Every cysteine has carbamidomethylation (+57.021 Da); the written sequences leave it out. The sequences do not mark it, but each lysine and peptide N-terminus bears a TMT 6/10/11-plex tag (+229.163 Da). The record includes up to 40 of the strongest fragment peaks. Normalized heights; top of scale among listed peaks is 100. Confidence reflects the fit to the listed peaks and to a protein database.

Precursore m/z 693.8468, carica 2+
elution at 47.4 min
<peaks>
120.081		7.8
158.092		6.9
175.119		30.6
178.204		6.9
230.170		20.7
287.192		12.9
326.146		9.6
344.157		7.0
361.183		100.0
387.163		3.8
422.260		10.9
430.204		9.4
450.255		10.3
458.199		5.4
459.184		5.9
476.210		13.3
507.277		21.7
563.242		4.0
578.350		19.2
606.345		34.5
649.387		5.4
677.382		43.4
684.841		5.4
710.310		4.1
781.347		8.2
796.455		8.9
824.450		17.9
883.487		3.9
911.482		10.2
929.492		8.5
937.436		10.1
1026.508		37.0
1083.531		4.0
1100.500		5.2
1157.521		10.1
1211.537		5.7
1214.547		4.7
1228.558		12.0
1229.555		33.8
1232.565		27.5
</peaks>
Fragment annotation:
120.081  imm F
158.092  y1-NH3+
175.119  y1+
230.170  tag ion
287.192  b1+
344.157  y3-NH3+
361.183  y3+
422.260  a2+
450.255  b2+
458.199  y4-H2O+
459.184  y4-NH3+
476.210  y4+
507.277  b3+
563.242  y5+
578.350  a4+
606.345  b4+
649.387  a5+
677.382  b5+
684.841  parent-H2O++
710.310  y6+
781.347  y7+
796.455  a6+
824.450  b6+
883.487  a7+
911.482  b7+
937.436  y9+
1026.508  b8+
1083.531  b9+
1100.500  y10+
Peptide candidates:
- GYGVAFSN(deam)GER (99%)
Molecular formula: C58[13C]4H92N15[15N]O20
Calculated mass: 1385.6778 Da
Precursor mass error: +0.9 ppm
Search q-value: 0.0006
Source protein: Cytochrome P450 2A12 (Cyp2a12, P56593)
Position in protein: 112-122
Observed mass: 1385.679 Da
Residues the ladder does not order: none

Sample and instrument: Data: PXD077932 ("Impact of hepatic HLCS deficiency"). Material from Mus musculus was analysed. The sample: run type: fraction series; material: liver; genotype: Hlcs floxed; time: 24 h fasted; tmt mix: eGFP-injected control and iCre-injected Hlcs liver knockout; fraction: 17. Proteins were digested with trypsin. Fragmentation was carried out by HCD, with Orbitrap Fusion Lumos as the instrument.